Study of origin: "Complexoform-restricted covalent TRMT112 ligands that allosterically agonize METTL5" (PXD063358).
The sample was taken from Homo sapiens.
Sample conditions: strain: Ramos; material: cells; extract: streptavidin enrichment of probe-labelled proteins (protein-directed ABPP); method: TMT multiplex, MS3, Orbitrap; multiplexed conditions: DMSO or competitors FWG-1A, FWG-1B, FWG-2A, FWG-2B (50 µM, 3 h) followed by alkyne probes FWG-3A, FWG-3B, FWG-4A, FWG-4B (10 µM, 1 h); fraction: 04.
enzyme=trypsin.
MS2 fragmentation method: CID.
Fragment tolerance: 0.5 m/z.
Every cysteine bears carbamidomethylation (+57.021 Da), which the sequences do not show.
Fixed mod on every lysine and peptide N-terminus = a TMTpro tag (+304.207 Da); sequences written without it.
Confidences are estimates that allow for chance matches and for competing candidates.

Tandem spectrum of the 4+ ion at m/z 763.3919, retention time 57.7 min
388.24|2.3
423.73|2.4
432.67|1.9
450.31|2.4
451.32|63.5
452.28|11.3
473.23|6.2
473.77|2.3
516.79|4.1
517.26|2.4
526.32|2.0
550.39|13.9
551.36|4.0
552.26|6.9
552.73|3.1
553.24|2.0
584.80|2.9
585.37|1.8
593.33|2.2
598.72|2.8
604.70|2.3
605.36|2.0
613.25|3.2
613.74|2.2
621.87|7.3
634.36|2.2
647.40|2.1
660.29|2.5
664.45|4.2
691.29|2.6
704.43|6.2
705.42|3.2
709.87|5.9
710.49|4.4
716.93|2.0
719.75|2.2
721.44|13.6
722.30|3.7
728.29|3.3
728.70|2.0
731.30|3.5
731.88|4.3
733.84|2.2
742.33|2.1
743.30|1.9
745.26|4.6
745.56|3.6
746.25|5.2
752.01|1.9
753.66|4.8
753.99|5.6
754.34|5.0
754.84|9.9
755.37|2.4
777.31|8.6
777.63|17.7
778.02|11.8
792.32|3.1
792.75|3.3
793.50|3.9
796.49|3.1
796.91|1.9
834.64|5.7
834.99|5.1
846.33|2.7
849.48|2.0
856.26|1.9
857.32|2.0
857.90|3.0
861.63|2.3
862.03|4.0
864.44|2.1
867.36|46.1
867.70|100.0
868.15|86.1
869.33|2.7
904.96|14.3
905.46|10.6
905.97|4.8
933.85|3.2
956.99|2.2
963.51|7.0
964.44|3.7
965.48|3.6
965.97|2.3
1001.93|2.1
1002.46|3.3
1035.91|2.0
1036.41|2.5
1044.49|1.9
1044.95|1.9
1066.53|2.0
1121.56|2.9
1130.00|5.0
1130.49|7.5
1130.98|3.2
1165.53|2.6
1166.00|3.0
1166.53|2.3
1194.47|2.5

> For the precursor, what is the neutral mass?
Evaluating 4 × (m/z − 1.00728) gives 3049.538 Da.

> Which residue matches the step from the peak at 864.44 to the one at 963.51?
Difference 99.07, in line with valine (V) (residue mass 99.07).

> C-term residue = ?
K, that is, lysine.

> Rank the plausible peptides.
{"SLEETVSASEEENVGHQQAGNVK": 0.99}

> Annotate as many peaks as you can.
| m/z | ion |
|---|---|
| 451.32 | y1 |
| 452.28 | y1 M+1 |
| 550.39 | y2 |
| 551.36 | y2 M+1 |
| 634.36 | b3 |
| 664.45 | y3 |
| 721.44 | y4 |
| 722.30 | y4 M+1 |
| 864.44 | b5 |
| 904.96 | b14++ |
| 963.51 | b6 |
| 964.44 | b6 M+1 |
| 1121.56 | b8 |

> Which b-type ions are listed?
b3, b5, b6, b8 and b14.

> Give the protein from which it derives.
MRN complex-interacting protein (MRNIP, Q6NTE8), residues 73 to 95.

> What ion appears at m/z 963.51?
m/z 963.51 is identified as b6, representing the first 6 residues (SLEETV), charge 1+.